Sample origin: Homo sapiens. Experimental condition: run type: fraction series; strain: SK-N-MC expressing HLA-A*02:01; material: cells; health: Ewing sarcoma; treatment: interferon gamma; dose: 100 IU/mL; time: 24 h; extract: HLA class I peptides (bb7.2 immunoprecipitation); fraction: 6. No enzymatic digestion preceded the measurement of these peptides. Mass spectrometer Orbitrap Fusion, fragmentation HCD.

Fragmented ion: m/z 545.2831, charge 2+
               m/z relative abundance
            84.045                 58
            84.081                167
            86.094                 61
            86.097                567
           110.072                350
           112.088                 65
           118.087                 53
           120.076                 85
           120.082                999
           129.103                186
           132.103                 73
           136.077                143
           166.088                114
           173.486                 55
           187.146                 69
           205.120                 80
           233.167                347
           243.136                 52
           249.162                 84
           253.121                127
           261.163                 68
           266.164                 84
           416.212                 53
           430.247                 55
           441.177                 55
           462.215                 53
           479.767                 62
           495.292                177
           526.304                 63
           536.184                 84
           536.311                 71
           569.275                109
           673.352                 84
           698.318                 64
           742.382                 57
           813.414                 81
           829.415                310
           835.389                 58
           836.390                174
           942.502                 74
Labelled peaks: y1 +L = 132.103, y4 +HKE = 526.304, y8 = 942.502, b2 +FL = 261.163, y2-H2O = 243.136, a2 = 233.167, HK internal = 266.164, DSTH internal = 441.177, immonium E-H2O = 84.045, immonium K-NH3 = 84.081, immonium L/I = 86.097, immonium H = 110.072, immonium F = 120.082
Possible sequences:
1. FLDSTHKEL 99%
Explained intensity: 53% | Bonds covered: 4 of 8 | Protein match: Unconventional myosin-Ib (MYO1B, O43795) | Protein positions: 906-914 | Order taken from the database: D3-T5, H6-E8